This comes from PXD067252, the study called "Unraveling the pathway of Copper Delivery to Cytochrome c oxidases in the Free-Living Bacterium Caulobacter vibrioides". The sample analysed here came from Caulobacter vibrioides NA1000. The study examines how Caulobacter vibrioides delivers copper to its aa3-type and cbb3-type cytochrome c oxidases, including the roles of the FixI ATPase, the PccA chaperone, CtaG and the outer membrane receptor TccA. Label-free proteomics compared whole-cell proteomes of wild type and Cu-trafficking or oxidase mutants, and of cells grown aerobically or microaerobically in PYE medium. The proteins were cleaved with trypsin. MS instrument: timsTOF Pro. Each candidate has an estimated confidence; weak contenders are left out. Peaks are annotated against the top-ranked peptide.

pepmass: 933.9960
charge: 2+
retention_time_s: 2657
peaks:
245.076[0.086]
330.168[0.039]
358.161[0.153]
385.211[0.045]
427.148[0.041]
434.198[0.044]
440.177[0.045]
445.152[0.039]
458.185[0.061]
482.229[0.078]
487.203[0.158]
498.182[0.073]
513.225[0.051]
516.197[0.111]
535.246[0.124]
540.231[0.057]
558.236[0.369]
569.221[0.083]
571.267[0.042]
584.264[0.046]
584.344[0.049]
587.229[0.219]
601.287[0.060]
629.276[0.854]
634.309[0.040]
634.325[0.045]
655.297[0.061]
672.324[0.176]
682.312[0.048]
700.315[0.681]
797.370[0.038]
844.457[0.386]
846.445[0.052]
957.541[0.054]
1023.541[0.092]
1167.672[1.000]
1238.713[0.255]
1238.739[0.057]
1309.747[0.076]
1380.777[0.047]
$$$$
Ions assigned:
245.08	b2
330.17	a3
358.16	b3
385.21	int IEAA
434.20	y4
487.20	b4
535.25	y5
540.23	b5-H2O
558.24	b5
584.34	y11++
601.29	a6
629.28	b6
634.31	y6
672.32	a7
682.31	b7-H2O
700.32	b7
797.37	b8
844.46	y8
957.54	y9
1023.54	b10
1167.67	y11
1238.71	y12
1309.75	y13
1380.78	y14
Matches:
1. DEIEAAAPLIPIVTSGDR - 0.99
Mods: none
Formula: C81H135N21O29
Monoisotopic mass: 1865.9735 Da
Error: +2.1 ppm
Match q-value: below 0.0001
From protein: Porphobilinogen deaminase (hemC, B8GXG1)
Position in protein: 41-58
Precursor neutral mass: 1865.977 Da
Residues the ladder does not order: D1-E2, P11-I12, S15-R18